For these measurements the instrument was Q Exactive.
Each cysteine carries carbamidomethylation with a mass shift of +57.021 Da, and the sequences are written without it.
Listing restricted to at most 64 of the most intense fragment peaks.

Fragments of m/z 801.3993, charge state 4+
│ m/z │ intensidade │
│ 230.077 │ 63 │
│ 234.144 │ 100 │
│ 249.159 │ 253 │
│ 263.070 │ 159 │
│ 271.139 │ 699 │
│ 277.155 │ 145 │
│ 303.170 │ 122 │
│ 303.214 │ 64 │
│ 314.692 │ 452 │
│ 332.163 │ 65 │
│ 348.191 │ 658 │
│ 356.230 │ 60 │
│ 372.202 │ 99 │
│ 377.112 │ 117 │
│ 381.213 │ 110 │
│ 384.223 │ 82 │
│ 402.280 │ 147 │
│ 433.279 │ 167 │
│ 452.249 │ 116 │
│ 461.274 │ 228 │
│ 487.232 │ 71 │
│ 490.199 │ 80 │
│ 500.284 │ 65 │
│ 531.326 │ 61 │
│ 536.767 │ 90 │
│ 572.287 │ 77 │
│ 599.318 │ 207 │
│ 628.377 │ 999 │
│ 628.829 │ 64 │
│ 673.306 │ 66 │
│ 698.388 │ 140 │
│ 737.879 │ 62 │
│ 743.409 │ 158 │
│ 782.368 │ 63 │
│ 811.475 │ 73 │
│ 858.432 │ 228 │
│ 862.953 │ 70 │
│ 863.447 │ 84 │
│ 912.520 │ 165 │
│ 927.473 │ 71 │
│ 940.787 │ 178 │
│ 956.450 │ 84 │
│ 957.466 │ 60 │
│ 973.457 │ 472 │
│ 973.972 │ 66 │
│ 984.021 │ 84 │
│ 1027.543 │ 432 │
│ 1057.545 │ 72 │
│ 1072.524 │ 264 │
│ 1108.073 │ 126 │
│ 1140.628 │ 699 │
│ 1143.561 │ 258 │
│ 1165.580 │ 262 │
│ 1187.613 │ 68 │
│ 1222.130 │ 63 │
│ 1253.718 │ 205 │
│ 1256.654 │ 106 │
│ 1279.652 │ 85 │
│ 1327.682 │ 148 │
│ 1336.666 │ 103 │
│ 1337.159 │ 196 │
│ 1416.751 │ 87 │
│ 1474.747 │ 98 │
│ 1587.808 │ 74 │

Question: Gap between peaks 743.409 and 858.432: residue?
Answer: The observed gap, 115.023, agrees with the residue mass of aspartate (D), 115.027.

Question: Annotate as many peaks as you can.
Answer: y2 (303.214) | y3 (402.280) | y4 (531.326) | y5 (628.377) | y5++ (314.692) | y6 (743.409) | y6++ (372.202) | y7 (858.432) | y8 (973.457) | y8++ (487.232) | y9 (1072.524) | y9++ (536.767) | y10 (1143.561) | y10++ (572.287) | y11 (1256.654) | y11++ (628.829) | y12 (1327.682) | y13 (1474.747) | y13++ (737.879) | y15++ (862.953) | y16++ (927.473) | y17++ (984.021) | y18++ (1057.545) | y19++ (1108.073) | y20++ (1165.580) | y21++ (1222.130) | b3 (271.139) | b4 (384.223) | b17++ (973.972) | a4 (356.230) | internal DN (230.077) | internal M[+15.9949]D (263.070) | internal ALM[+15.9949] (332.163) | internal M[+15.9949]DN (377.112) | internal LM[+15.9949]DN (490.199) | y15++ M+1 (863.447)

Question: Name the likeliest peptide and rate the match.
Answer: AQALM[+15.9949]DNIDTFIEHLFALAVDDDPEVRK - 99%